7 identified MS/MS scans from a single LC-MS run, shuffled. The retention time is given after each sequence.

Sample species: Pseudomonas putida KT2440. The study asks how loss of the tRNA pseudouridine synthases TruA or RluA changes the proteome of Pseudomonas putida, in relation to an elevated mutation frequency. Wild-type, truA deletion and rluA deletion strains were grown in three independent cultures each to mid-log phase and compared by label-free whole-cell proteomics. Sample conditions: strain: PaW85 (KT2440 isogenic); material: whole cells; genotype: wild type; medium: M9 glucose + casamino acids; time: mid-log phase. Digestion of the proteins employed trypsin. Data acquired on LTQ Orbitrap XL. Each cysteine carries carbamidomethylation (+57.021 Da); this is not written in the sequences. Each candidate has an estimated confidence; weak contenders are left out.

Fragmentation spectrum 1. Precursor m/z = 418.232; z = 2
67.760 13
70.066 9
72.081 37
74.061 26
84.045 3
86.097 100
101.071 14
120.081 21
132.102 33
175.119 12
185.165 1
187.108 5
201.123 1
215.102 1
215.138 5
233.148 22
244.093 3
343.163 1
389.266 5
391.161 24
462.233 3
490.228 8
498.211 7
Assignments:
* 72.08 = immonium V
* 74.06 = immonium T
* 84.05 = immonium Q-NH3
* 86.10 = immonium L/I
* 101.07 = immonium Q
* 120.08 = immonium F
* 132.10 = y1
* 215.14 = y2-H2O
* 233.15 = y2
* 244.09 = int(DQ)
* 343.16 = int(DQV)
* 391.16 = b3
* 462.23 = a4
* 490.23 = b4
Hits:
  FDQVITL (95%)
RT (min): 174.3

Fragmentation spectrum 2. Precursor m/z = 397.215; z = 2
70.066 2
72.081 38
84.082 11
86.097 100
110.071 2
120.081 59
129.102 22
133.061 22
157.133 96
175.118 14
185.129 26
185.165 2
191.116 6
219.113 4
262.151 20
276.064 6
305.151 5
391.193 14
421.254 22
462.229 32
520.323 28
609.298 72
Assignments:
* 86.10 = immonium L/I
* 120.08 = immonium F
* 157.13 = a2
* 175.12 = y1
* 185.13 = b2
* 191.12 = int(FA-CO)
* 219.11 = int(FA)
* 262.15 = y2
* 305.15 = y5²⁺
* 391.19 = y3
* 462.23 = y4
* 609.30 = y5
Hits:
  ALFAESR (99%)
RT (min): 74.3

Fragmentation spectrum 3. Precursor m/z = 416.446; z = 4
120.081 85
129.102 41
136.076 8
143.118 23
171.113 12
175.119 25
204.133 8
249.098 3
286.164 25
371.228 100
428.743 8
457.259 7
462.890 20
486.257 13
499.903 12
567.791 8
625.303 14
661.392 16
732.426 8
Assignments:
* 120.08 = immonium F
* 136.08 = immonium Y
* 175.12 = y1
* 286.16 = y7³⁺
* 371.23 = y6²⁺
* 428.74 = y7²⁺
* 457.26 = y4
* 462.89 = y11³⁺
* 486.26 = y8²⁺
* 567.79 = y9²⁺
* 625.30 = y10²⁺
Hits:
  FEHDYDDKRPANR (99%)
RT (min): 34.9

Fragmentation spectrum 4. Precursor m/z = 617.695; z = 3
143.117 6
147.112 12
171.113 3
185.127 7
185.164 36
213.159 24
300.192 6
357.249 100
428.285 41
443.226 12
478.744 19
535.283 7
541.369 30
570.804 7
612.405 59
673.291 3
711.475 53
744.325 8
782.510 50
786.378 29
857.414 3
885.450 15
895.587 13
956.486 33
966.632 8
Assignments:
* 143.12 = int(AV-CO)
* 147.11 = y1
* 171.11 = int(AV)
* 185.13 = int(AL)
* 185.16 = a2
* 213.16 = b2
* 300.19 = b3
* 357.25 = y3
* 428.29 = y4
* 541.37 = y5
* 612.41 = y6
* 711.48 = y7
* 782.51 = y8
* 786.38 = b8
* 885.45 = b9
* 895.59 = y9
* 956.49 = b10
* 966.63 = y10
Hits:
  IVSPCSAAVALAVALAPLK (99%)
RT (min): 258.8

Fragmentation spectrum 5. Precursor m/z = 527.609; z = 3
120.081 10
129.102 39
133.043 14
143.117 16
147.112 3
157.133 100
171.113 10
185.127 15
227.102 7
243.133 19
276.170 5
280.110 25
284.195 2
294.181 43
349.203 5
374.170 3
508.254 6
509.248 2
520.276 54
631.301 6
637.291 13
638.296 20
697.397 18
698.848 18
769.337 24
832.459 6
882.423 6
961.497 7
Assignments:
* 120.08 = immonium F
* 129.10 = y1-H2O
* 133.04 = immonium C(cam)
* 147.11 = y1
* 157.13 = a2
* 185.13 = b2
* 227.10 = int(PE)
* 276.17 = y2-H2O
* 294.18 = y2
* 374.17 = int(PEF)
* 520.28 = y4
* 631.30 = y5-NH3
* 698.85 = y11²⁺
* 832.46 = y7
* 961.50 = y8
Hits:
  AICFKEALQPEFK (99%)
RT (min): 145.3

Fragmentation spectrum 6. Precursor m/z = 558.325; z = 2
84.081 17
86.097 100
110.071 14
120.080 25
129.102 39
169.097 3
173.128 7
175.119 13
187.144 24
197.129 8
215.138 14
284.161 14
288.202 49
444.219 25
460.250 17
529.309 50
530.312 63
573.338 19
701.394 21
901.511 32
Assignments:
* 86.10 = immonium L/I
* 175.12 = y1
* 187.14 = a2
* 197.13 = b2-H2O
* 215.14 = b2
* 284.16 = b3-H2O
* 288.20 = y2
* 460.25 = y4
* 573.34 = y5
* 701.39 = y6
* 901.51 = y8
Hits:
  LTSLQLGDIR (99%)
RT (min): 135.5

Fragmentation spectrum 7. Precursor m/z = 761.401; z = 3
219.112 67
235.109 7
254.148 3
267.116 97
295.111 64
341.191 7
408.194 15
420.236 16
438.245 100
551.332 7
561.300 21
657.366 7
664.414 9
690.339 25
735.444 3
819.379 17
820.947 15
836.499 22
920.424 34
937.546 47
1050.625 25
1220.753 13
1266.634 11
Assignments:
* 235.11 = int(AY)
* 267.12 = a2
* 295.11 = b2
* 341.19 = y3
* 408.19 = b3
* 420.24 = y4-H2O
* 438.25 = y4
* 551.33 = y5
* 664.41 = y6
* 735.44 = y7
* 820.95 = y16²⁺
* 836.50 = y8
* 937.55 = y9
* 1050.63 = y10
* 1220.75 = y12
Hits:
  YMLAYASDFGLLTTALLPHGK (99%)
Further peaks fit a co-eluting peptide: GTLELNVHSSVEVTEESGELR, charge 3, m/z 762.38; its peaks: y5 561.30, y6 690.34, y7 819.38, y8 920.42, b12 1266.63
RT (min): 256.6